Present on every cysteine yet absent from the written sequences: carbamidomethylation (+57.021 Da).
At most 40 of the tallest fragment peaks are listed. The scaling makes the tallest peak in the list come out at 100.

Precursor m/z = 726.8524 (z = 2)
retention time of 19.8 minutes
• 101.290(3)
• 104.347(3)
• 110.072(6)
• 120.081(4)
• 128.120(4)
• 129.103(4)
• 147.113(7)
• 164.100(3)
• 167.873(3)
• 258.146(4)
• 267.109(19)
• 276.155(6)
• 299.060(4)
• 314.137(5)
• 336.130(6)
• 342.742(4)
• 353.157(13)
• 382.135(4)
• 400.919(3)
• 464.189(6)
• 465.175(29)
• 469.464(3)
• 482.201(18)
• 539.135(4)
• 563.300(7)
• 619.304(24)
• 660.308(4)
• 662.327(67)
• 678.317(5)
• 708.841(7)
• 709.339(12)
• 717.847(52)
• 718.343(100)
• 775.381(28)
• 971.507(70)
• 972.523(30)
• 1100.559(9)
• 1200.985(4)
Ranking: {"QSHEPVPDTSVEK": "confident, 99%"}
Mass error: +0.7 ppm; Backbone bonds with an ion: 8 of 12; Protein match: YEATS domain-containing protein 2 (YEATS2, Q9ULM3); Species: Homo sapiens
Assigned peaks:
| m/z | ion |
|---|---|
| 110.072 | imm(H) |
| 129.103 | y1-H2O |
| 147.113 | y1 |
| 258.146 | y2-H2O |
| 267.109 | internal-HE |
| 276.155 | y2 |
| 314.137 | internal-PDT |
| 336.130 | b3-NH3 |
| 353.157 | b3 |
| 464.189 | b4-H2O |
| 465.175 | b4-NH3 |
| 482.201 | b4 |
| 563.300 | y5 |
| 619.304 | y11 2+ |
| 660.308 | b6-H2O |
| 678.317 | b6 |
| 717.847 | parent-H2O 2+ |
| 718.343 | parent-NH3 2+ |
| 775.381 | b7 |
| 971.507 | y9 |
| 1100.559 | y10 |

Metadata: Organism: Homo sapiens. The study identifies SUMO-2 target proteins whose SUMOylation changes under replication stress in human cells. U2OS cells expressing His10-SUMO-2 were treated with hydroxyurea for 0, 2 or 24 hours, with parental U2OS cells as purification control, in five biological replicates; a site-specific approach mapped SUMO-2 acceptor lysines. The protease used was trypsin. The data were collected using HCD fragmentation.